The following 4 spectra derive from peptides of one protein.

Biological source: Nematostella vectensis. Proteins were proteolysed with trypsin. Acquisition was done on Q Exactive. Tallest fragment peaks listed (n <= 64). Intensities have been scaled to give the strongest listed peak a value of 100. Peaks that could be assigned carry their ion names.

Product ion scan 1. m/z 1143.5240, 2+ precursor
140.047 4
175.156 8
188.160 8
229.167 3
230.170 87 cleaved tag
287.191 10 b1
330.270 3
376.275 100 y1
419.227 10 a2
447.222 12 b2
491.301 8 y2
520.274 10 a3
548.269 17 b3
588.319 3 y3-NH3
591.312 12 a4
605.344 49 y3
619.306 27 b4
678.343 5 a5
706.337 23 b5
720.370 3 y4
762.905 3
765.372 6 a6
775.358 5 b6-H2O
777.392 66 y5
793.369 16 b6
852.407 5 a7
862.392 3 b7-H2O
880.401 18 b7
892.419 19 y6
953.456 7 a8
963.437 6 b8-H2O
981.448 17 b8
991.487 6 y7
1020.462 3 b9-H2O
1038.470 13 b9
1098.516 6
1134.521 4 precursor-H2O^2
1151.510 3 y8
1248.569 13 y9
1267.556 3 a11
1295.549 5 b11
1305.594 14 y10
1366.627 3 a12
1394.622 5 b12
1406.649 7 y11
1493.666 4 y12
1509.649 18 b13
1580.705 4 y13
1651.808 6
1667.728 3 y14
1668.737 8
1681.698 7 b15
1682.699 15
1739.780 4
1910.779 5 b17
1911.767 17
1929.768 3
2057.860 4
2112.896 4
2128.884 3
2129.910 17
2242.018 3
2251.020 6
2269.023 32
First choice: (tmt)-GC(cam)TASSSTGPC(cam)VDGDNDK(tmt), probability 0.99

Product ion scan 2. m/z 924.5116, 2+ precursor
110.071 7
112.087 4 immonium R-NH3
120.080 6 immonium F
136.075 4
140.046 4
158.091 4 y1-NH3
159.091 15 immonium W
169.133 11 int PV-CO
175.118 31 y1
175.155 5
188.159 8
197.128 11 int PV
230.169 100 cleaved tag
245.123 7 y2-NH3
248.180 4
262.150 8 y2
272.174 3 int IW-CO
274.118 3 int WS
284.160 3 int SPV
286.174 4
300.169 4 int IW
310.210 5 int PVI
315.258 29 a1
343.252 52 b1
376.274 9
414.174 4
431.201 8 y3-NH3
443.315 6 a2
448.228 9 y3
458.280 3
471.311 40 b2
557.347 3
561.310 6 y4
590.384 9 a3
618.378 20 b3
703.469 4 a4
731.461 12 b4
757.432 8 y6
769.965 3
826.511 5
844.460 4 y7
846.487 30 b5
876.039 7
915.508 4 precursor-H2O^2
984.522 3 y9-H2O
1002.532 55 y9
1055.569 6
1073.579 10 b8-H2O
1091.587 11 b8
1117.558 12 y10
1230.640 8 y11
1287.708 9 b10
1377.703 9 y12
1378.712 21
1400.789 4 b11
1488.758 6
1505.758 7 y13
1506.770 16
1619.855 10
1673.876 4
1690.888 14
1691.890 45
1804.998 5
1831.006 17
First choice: (tmt)-LQFLDGTSPVIWSR, probability 0.99

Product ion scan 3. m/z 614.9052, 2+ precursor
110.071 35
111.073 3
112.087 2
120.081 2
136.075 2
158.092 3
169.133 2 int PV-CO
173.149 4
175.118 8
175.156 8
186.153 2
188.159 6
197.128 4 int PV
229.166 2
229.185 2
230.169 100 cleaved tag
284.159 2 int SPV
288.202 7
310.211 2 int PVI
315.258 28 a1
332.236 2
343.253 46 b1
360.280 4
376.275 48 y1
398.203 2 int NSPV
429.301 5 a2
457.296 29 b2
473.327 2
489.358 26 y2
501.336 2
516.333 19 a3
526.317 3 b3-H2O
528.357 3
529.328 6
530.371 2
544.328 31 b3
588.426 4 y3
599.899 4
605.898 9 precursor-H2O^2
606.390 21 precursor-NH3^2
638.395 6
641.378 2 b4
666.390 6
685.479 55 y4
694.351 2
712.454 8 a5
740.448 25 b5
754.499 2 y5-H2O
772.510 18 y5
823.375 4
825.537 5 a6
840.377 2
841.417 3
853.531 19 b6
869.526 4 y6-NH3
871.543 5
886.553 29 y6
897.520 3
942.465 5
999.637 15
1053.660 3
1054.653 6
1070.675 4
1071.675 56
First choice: (tmt)-LNSPVIK(tmt), probability 0.99

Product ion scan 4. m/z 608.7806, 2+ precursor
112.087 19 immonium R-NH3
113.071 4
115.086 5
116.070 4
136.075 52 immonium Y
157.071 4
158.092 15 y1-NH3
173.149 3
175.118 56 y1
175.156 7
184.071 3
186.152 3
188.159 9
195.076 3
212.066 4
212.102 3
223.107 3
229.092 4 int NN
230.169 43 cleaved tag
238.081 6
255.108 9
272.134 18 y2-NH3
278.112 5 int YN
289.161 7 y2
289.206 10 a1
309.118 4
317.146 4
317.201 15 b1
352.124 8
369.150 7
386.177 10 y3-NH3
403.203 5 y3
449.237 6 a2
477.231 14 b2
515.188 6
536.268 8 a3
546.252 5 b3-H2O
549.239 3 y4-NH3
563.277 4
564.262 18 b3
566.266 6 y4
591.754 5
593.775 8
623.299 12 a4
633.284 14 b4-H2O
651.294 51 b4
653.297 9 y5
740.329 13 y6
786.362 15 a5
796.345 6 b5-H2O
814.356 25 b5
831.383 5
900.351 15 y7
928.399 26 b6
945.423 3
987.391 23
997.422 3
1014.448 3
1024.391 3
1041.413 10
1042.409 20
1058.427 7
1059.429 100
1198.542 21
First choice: (tmt)-SC(cam)SSYNNR, probability 0.99

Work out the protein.
MAM and LDL-receptor class A domain-containing protein (NEMVEDRAFT_v1g239043, A7RL31).